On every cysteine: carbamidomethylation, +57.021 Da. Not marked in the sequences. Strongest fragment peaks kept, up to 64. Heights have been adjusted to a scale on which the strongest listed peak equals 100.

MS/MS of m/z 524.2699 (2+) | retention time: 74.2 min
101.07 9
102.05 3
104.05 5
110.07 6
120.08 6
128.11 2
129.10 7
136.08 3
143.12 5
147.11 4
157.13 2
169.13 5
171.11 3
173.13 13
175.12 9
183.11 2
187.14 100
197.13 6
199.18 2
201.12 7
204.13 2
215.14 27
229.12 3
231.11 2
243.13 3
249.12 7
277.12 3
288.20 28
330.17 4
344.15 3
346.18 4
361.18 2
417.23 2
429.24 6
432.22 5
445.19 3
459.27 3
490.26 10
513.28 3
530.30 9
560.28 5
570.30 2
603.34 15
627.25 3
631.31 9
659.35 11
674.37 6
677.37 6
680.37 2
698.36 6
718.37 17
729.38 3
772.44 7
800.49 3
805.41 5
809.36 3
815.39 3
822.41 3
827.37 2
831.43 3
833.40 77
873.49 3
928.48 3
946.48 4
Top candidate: TLDDLSDIR
Reliability: 50%
Other possibilities: TLDDLSDLR (confidence 50%)
Neutral mass: 1046.525 Da
Fragment annotation (best match):
y1: 175.12
y2: 288.20
y4: 490.26
y5: 603.34
y6: 718.37
y7: 833.40
y8: 946.48
b2: 215.14
b3: 330.17
b4: 445.19
y7-H2O: 815.39
y8-H2O: 928.48
b2-H2O: 197.13
a2: 187.14
int. LS-CO: 173.13
int. LS-H2O: 183.11
int. LS: 201.12
int. LD: 229.12
int. LDD: 344.15

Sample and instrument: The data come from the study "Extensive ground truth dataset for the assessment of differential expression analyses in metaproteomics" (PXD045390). Cleaved with trypsin. The measurements used Orbitrap Exploris 480 as the mass spectrometer and HCD for fragmentation.